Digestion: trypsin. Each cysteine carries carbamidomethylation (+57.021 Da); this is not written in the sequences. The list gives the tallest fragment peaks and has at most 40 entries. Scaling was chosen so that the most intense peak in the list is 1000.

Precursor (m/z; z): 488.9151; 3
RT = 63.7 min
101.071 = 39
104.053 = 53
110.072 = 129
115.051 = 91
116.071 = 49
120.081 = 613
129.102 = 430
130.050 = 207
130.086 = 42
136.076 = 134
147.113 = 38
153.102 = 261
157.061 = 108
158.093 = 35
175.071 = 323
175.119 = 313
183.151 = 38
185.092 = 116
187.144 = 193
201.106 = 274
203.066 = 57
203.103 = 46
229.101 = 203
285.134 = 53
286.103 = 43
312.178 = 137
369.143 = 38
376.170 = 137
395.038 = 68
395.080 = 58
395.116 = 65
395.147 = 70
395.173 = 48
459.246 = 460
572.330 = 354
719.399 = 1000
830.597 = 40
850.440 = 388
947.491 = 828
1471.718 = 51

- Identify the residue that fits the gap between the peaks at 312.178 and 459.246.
  The spacing of 147.068 matches phenylalanine (F), whose residue mass is 147.068.

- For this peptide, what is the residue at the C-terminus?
  Arginine (R)

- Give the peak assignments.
  y1 (175.119); y2 (312.178); y3 (459.246); y4 (572.330); y5 (719.399); y6 (850.440); y7 (947.491); b2 (203.066); y1-NH3 (158.093); b3-H2O (286.103); a2 (175.071); internal-TT-H2O (185.092); internal-PM-CO (201.106); internal-TT (203.103); internal-PM (229.101); internal-FH (285.134); internal-PMF (376.170); imm M (104.053); imm H (110.072); imm F (120.081)

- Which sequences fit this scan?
  DSTTIPMFIFHR
Est. probability: 99%

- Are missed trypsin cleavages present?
  Missed cleavages: none.